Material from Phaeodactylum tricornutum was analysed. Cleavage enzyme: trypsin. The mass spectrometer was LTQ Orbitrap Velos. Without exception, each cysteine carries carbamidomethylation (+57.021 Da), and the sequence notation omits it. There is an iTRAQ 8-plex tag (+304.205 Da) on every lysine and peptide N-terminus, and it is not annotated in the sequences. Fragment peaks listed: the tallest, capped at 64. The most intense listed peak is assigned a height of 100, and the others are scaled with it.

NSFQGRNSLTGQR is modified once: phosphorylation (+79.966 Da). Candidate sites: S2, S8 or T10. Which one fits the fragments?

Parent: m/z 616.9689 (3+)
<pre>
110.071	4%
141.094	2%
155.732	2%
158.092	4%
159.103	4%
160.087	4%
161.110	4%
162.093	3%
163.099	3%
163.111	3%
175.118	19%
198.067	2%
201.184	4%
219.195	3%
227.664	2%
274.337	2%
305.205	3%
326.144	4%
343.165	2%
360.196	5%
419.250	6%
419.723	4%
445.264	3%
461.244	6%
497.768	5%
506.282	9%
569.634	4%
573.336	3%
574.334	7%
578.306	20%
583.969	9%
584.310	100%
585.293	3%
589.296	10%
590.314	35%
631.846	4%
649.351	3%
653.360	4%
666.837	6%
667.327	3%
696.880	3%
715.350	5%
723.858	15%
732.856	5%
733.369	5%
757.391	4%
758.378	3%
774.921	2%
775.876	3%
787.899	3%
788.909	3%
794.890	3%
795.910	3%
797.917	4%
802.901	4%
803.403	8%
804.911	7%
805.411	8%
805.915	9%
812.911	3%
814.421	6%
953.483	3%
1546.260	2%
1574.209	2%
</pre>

The ions y4 at 461.244 and y5 at 574.334 fit S8 and not T10. Evidence: b6^2 at 497.768, b2 at 506.282 and b3 at 653.360. Fits S8. Does not fit S2. S8 is the modified position, so the peptide reads NSFQGRNS(ph)LTGQR.

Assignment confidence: 99%
Matched peaks: 584.310 (precursor-H3PO4^3), 175.118 (y1), 589.296 (b8-H3PO4^2), 506.282 (b2), 574.334 (y5), 461.244 (y4), 666.837 (y12-H3PO4^2), 419.250 (b1), 497.768 (b6^2), 360.196 (y3), 158.092 (y1-NH3), 653.360 (b3), 757.391 (y7-H3PO4), 788.909 (b12-H3PO4^2), 343.165 (y3-NH3)